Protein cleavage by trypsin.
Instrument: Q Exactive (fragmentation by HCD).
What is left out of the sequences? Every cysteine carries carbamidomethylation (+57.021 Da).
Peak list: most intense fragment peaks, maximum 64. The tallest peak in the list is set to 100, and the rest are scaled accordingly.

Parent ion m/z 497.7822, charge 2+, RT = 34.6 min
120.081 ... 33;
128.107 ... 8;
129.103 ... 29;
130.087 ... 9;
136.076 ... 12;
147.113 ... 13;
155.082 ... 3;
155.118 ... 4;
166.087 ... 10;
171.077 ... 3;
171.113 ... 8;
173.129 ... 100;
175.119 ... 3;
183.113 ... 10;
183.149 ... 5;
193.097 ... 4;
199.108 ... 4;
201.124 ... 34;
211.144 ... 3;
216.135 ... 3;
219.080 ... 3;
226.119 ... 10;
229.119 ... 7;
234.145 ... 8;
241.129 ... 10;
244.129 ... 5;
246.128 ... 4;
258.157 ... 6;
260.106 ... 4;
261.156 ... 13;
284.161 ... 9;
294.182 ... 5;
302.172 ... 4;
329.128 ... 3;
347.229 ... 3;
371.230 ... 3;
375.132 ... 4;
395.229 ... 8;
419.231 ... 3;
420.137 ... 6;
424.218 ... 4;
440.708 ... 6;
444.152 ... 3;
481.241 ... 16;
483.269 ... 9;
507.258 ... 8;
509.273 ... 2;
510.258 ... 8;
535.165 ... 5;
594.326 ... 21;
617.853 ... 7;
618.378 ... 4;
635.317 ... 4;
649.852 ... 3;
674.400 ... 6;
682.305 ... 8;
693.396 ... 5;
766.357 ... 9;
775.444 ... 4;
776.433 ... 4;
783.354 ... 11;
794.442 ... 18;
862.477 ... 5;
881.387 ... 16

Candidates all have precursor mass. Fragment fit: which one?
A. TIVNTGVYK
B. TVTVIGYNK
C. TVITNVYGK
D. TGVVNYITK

(B)
Matched ions (b and y): 2 for A, 9 for B, 3 for C and 1 for D.

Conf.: 99%
Ions assigned: 173.13: a(2); 201.12: b(2); 129.10: y(1)-H2O; 594.33: y(5); 794.44: y(7); 481.24: y(4); 147.11: y(1); 261.16: y(2); 136.08: immonium Y; 183.11: b(2)-H2O; 130.09: y(1)-NH3; 284.16: b(3)-H2O; 171.11: int IG; 244.13: y(2)-NH3; 693.40: y(6); 424.22: y(3); 776.43: y(7)-H2O; 302.17: b(3); 371.23: int TVIG